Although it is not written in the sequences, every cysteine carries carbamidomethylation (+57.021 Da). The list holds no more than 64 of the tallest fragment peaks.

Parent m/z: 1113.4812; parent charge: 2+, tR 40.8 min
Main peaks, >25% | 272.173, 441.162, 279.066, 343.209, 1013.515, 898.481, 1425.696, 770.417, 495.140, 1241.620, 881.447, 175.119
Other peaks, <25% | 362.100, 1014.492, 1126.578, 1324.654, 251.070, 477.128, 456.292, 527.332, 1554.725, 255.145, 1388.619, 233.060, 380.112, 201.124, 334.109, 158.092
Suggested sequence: M(diox)DTDLETM(ox)DLDQGGEALAPR
Reliability: 90%
Other contenders: -
Mods: dioxidation on M1 and oxidation on M8; Molecular formula: C88H144N24O39S2; Explained intensity: 84%; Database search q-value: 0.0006; Protein match: U5 small nuclear ribonucleoprotein 200 kDa helicase (SNRNP200, O75643); Protein positions: 387-406; Species: Homo sapiens; Precursor neutral mass: 2224.948 Da; Stretches of unproven order: M1-D2, L5-M8, G13-E15
Peak annotations: 175.119 y1, 272.173 y2, 343.209 y3, 456.292 y4, 527.332 y5, 770.417 y8, 898.481 y9, 1013.515 y10, 1126.578 y11, 1241.620 y12, 279.066 b2, 380.112 b3, 495.140 b4, 158.092 y1-NH3, 255.145 y2-NH3, 881.447 y9-NH3, 1324.654 y13-CH4SO, 1425.696 y14-CH4SO, 362.100 b3-H2O, 477.128 b4-H2O, 251.070 a2

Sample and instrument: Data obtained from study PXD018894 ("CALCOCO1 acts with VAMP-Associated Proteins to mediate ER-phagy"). The sample was obtained from Homo sapiens. Conditions of this sample: strain: Flp-In T-REx HEK293; material: cell lysate; genotype: stable expression of EGFP-CALCOCO1; treatment: bait: EGFP-CALCOCO1; extract: GFP immunoprecipitate. Peptides were produced with trypsin as the protease. The fragmentation method was HCD, and the measurements were made on Q Exactive.